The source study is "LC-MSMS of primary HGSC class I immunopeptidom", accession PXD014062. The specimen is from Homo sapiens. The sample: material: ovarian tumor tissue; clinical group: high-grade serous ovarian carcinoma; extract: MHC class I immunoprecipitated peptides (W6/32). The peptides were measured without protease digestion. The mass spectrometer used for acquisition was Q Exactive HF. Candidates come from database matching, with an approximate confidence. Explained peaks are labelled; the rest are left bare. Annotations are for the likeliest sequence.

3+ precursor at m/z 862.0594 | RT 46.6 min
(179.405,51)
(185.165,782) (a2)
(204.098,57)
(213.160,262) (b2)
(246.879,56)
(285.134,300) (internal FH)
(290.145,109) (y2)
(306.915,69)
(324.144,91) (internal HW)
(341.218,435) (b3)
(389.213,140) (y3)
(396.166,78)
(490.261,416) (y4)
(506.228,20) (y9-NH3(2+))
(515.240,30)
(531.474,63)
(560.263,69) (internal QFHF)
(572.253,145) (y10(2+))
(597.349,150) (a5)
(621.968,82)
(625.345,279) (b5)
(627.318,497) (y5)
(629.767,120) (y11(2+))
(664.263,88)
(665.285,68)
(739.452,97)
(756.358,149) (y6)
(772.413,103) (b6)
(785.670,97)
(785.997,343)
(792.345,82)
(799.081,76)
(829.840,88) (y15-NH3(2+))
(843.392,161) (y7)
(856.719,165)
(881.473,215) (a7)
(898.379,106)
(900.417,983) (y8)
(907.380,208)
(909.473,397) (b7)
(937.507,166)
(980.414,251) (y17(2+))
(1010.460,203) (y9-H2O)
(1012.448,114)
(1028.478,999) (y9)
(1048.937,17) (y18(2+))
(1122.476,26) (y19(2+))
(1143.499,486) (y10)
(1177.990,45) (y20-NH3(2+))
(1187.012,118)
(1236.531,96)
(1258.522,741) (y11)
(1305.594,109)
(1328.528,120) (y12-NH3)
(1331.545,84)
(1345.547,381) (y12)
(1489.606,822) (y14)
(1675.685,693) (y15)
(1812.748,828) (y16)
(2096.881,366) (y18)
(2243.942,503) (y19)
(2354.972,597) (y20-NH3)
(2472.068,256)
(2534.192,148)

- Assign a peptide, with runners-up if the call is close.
  - LVQFHFHWGSSDDQGSEHTVDR (99%)

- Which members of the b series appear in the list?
  b2, b3, b5, b6 and b7.